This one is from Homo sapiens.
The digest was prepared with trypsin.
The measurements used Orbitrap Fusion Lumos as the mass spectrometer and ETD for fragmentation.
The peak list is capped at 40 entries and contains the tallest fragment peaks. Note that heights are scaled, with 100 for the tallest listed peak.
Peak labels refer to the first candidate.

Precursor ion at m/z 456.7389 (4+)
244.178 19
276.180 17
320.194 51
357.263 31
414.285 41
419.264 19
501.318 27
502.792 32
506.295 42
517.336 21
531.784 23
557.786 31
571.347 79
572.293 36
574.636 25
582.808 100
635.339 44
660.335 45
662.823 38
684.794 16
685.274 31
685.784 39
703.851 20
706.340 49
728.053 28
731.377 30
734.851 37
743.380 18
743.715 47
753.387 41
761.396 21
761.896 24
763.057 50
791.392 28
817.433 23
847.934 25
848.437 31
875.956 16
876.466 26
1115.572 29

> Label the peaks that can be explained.
244.178 (z2), 320.194 (c3), 357.263 (z3), 414.285 (z4), 419.264 (c4), 501.318 (z5), 502.792 (c9 2+), 506.295 (c5), 517.336 (y5), 531.784 (z9 2+), 582.808 (c10 2+), 635.339 (c6), 660.335 (z11 2+), 662.823 (c11 2+), 703.851 (z12 2+), 706.340 (c12 2+), 734.851 (c13 2+), 753.387 (z13 2+), 791.392 (c14 2+), 817.433 (z14 2+), 847.934 (c15 2+), 848.437 (c15 2+ M+1)

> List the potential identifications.
SSKVSEQLKC[Carbamidomethyl]C[Carbamidomethyl]SGILK
Conf.: secure, 99%
Alternatives: none in contention

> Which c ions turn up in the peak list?
c3, c4, c5, c6, c9, c10, c11, c12, c13, c14 and c15.

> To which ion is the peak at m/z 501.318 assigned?
The ion z5 accounts for m/z 501.318: the last 5 residues (SGILK), charge 1+.